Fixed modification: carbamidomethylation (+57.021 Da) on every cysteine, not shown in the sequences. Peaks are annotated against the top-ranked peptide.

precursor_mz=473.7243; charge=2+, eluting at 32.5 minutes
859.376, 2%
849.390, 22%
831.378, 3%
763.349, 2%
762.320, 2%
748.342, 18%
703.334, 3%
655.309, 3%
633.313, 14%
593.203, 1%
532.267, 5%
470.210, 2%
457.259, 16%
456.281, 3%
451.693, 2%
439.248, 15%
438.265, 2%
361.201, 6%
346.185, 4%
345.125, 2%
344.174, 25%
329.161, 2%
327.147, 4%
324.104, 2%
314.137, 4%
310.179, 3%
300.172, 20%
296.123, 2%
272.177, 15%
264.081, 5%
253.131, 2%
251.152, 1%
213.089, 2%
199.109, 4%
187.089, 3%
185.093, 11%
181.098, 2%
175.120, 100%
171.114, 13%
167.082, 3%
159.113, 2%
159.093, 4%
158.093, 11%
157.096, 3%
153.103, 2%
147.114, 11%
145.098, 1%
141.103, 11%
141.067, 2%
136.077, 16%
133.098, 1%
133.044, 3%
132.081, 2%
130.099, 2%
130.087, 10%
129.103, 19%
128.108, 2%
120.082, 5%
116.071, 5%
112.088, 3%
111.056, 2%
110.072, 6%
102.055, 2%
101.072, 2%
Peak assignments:
imm(R-NH3): 112.088
y1-NH3: 158.093
imm(W): 159.093
a2: 171.114
y1: 175.120
b2-H2O: 181.098
b2: 199.109
b3-H2O: 296.123
b3: 314.137
y3-NH3: 329.161
y3: 346.185
y4: 532.267
y5: 633.313
y6: 748.342
y7-H2O: 831.378
y7: 849.390
First choice: PTDTWGNR
ID confidence: very high, 99%
Other candidates: none in contention
Modified residues: none
Intensity explained: 44%
Bond coverage: 6 of 7

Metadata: This sample is of Bombyx mori origin. Conditions of this sample: material: whole animal; time: egg, freshly laid (white); stage: egg. The proteins were cleaved with trypsin. Instrument: Orbitrap Exploris 480 (fragmentation by HCD).